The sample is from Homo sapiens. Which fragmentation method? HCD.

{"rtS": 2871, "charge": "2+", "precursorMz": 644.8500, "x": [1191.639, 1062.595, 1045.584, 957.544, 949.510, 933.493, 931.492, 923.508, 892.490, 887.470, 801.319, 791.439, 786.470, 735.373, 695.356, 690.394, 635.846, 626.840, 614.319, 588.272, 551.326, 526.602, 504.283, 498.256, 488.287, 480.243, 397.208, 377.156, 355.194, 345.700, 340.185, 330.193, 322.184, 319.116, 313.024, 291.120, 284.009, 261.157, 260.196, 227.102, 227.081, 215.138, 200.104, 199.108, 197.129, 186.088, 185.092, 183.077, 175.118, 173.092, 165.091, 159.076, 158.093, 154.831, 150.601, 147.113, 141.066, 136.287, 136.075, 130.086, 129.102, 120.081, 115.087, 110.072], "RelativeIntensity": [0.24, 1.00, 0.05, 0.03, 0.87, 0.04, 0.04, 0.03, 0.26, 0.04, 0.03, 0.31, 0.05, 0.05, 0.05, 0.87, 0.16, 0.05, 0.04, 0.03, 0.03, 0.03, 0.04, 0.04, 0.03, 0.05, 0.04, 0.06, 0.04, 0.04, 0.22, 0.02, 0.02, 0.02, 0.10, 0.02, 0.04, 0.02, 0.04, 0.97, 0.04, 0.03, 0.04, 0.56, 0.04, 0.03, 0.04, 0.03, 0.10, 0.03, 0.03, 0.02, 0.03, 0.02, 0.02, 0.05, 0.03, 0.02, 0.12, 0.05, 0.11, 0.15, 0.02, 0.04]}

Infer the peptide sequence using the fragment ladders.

With m/z 644.8500 and charge 2+, the precursor has a neutral mass of 1287.685 Da.

The y ions, taken from the C-terminus, build up from water plus a proton (19.018):
y1 175.118: +156.100 = R
y2 322.184: +147.066 = F
y 690.394: +368.210 = a gap, not read here
y 791.439: +101.045 = T
y 892.490: +101.051 = T
y 949.510: +57.020 = G
y 1062.595: +113.085 = L/I
y 1191.639: +129.044 = E
Remainder from the last y ion to MH+: 97.05 = P

b ladder, read from the N-terminal end, beginning with a proton (1.007):
b2 227.102: +226.095 = possibly E + P (order not shown)
b3 340.185: +113.083 = L/I
b4 397.208: +57.023 = G
b5 498.256: +101.048 = T

So far the sequence reads PELGTT(368.210 Da)FR, with masses in place of the unread parts. Any L could be I.

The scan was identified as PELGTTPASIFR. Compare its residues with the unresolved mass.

PASI weighs 368.206, for the gap of 368.210.
The whole peptide comes to 1287.682 Da, against 1287.685 measured.

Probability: 99%
Peak assignments:
- y1+, 175.118
- y2+, 322.184
- y6+, 690.394
- y6++, 345.700
- y7+, 791.439
- y8+, 892.490
- y9+, 949.510
- y10+, 1062.595
- y11+, 1191.639
- b2+, 227.102
- b3+, 340.185
- b4+, 397.208
- b5+, 498.256
- y1-NH3+, 158.093
- y9-H2O+, 931.492
- b5-H2O+, 480.243
- a2+, 199.108
- precursor-H2O++, 635.846
- int(GT-H2O), 141.066
- int(GT), 159.076
- Imm-F, 120.081